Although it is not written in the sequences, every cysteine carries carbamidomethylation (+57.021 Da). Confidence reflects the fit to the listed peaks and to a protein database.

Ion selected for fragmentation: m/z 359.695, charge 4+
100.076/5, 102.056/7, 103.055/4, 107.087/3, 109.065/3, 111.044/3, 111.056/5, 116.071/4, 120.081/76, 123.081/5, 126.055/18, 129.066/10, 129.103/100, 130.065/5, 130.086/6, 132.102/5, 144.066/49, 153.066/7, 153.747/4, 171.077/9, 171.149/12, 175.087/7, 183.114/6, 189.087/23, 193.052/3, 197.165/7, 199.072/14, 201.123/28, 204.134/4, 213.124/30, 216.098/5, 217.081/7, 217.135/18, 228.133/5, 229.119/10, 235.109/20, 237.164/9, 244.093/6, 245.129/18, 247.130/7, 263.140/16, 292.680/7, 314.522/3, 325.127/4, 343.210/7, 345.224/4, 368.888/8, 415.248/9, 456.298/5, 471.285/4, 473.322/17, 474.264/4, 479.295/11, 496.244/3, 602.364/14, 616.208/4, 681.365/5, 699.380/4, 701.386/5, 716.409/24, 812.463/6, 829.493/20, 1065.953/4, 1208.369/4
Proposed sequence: DTDFKLNELRGK
P(correct): 99%
Runners-up: none close
Intensity explained: 50%
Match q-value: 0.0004
Source protein: Serotransferrin (TF, Q29443)
Observed mass: 1434.751 Da
Assignments:
* 204.134 = y2
* 473.322 = y4
* 237.164 = y4^2
* 602.364 = y5
* 716.409 = y6
* 829.493 = y7
* 415.248 = y7^2
* 479.295 = y8^2
* 368.888 = y9^3
* 217.081 = b2
* 129.103 = y1-18
* 130.086 = y1-17
* 343.210 = y3-17
* 456.298 = y4-17
* 292.680 = y5-18^2
* 699.380 = y6-17
* 812.463 = y7-17
* 199.072 = b2-18
* 189.087 = a2
* 102.056 = imm(E)
* 120.081 = imm(F)

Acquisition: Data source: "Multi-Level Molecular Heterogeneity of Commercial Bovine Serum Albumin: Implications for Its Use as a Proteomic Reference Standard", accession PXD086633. The origin of the sample is Bos taurus. Experimental condition: material: commercial serum albumin preparation; commercial source: Amersham/GE Healthcare; extract: reduced, carbamidomethylated, trypsin digest. Protease used: trypsin. Spectra from Q Exactive, fragmentation method HCD.